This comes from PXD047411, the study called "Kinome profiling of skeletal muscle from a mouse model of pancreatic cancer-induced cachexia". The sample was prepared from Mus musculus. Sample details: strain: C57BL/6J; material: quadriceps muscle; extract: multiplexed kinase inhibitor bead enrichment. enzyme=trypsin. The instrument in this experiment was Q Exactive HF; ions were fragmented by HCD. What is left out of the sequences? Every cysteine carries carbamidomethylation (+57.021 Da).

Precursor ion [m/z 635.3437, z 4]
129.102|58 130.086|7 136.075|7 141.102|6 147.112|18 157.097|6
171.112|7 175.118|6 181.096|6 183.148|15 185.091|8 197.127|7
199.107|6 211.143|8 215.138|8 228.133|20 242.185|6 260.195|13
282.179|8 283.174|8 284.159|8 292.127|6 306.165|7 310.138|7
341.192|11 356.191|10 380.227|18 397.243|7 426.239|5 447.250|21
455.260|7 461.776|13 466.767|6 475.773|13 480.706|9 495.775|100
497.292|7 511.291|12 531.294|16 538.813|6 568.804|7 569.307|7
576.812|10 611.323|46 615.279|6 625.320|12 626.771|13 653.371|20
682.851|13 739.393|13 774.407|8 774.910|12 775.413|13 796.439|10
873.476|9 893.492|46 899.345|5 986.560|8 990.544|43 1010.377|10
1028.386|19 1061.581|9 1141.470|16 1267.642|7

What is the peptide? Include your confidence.
PSRPSKPTVAMDPIAPPGKPQNPR - high, 99%

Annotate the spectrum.
495.775 y9++
893.492 y8
611.323 y5
990.544 y9
447.250 y8++
653.371 b6
380.227 int PPGK
531.294 y10++
183.148 int PI-CO
775.413 b15++ iso1
739.393 b14++
682.851 b13++
475.773 b9++
511.291 b10++
774.910 b15++
625.320 b12-H2O++
341.192 b3
796.439 y7
576.812 b11++
1061.581 y10
282.179 int PIA
211.143 int PI
185.091 b2
283.174 int PGK
1267.642 b12
171.112 int VA
306.165 y5++
181.096 int PT-H2O
199.107 int PT
466.767 b9-H2O++
157.097 a2
615.279 int PTVAMD
175.118 y1
426.239 b8++